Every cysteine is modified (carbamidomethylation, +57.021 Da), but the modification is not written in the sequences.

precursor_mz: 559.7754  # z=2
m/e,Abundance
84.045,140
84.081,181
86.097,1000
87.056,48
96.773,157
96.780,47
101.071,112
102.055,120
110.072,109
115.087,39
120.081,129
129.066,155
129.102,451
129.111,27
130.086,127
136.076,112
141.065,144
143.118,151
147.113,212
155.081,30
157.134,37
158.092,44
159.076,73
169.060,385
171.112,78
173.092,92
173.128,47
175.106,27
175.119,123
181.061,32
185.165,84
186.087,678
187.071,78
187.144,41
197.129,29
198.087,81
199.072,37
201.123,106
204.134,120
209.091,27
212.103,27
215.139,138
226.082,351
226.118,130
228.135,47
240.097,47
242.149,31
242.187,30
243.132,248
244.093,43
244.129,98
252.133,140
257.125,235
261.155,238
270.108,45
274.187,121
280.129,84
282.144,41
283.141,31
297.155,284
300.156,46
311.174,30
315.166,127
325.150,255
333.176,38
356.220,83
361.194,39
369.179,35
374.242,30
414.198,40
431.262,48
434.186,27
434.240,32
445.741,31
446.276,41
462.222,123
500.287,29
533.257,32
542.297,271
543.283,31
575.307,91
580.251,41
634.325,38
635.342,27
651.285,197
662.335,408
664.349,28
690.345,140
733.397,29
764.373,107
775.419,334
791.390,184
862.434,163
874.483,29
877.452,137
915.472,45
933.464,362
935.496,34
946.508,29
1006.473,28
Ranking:
#1 GQAATEDWIK: 0.99
PTMs: none
Formula: C49H75N13O17
Bond coverage: 6 of 9
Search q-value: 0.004
Precursor neutral mass: 1117.536 Da
Stretches of unproven order: G1-Q2, E6-D7, W8-I9
Explained peaks:
E-H2O immonium 84.045
K-NH3 immonium 84.081
L/I immonium 86.097
Q immonium 101.071
E immonium 102.055
y1-H2O 129.102
y1-NH3 130.086
y1 147.113
a2 158.092
b2-NH3 169.060
b2 186.087
AAT-H2O internal 226.118
b3-NH3 240.097
y2-H2O 242.187
AAT internal 244.129
b3 257.125
y3 446.276
y5 690.345
y6 791.390
y7 862.434
y8 933.464

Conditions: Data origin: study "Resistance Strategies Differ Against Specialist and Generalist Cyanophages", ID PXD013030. Conditions of this sample: organism: Synechococcus; treatment: cyanophage infection. Cleaved with trypsin. Fragmentation by HCD; spectra measured on Q Exactive.